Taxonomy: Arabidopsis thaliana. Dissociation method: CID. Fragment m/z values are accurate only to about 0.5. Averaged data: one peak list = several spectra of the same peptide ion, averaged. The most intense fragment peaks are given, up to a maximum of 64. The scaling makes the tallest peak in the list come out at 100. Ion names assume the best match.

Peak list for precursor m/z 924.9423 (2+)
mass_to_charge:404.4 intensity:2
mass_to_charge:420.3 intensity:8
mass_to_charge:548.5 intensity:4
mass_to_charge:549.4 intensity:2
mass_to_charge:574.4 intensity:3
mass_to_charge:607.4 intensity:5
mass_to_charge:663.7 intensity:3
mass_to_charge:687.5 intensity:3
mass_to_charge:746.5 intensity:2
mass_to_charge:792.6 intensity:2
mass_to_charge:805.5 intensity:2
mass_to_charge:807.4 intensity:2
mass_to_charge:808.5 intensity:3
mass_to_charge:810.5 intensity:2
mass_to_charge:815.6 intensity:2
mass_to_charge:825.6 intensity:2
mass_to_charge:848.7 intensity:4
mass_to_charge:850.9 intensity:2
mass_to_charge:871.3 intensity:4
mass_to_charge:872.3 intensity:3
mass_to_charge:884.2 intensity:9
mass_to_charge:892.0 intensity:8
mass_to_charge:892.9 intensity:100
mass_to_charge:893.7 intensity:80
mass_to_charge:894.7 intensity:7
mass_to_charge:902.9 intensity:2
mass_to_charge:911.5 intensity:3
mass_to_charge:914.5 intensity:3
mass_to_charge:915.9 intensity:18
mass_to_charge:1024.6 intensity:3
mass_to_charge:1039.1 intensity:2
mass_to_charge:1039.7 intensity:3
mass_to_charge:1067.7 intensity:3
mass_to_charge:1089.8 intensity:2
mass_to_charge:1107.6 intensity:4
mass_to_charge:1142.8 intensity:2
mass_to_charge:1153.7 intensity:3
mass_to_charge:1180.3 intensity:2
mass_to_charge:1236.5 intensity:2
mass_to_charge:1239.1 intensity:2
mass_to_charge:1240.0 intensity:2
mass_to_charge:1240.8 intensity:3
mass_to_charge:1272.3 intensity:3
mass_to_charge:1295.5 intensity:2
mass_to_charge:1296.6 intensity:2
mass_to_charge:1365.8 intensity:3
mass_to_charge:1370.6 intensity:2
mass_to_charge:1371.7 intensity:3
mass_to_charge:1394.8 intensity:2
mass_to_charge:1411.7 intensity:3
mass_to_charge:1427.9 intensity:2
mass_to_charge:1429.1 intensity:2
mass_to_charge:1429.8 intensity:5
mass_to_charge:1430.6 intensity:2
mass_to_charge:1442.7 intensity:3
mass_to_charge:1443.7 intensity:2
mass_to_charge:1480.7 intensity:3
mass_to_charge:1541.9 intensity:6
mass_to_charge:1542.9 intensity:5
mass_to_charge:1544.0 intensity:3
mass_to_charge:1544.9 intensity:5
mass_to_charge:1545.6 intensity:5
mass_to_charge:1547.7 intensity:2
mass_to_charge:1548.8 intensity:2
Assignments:
| m/z | ion |
|---|---|
| 810.5 | y7 |
| 911.5 | y8 |
| 1024.6 | y9 |
| 1153.7 | y10 |
| 420.3 | b1 |
| 825.6 | b4 |
| 1039.7 | b6 |
| 574.4 | y5-18 |
| 792.6 | y7-18 |
| 1411.7 | y12-18 |
| 807.4 | b4-18 |
| 915.9 | prec-18(2+) |
Potential peptides:
#1 (+304.21)-DEFELTM(+15.99)ALSGC(+57.02)R: near certain
Share of listed intensity explained: 13%
Cleavages seen: 5 of 12
Residues whose order the peaks leave open: E2-F3, M7-R13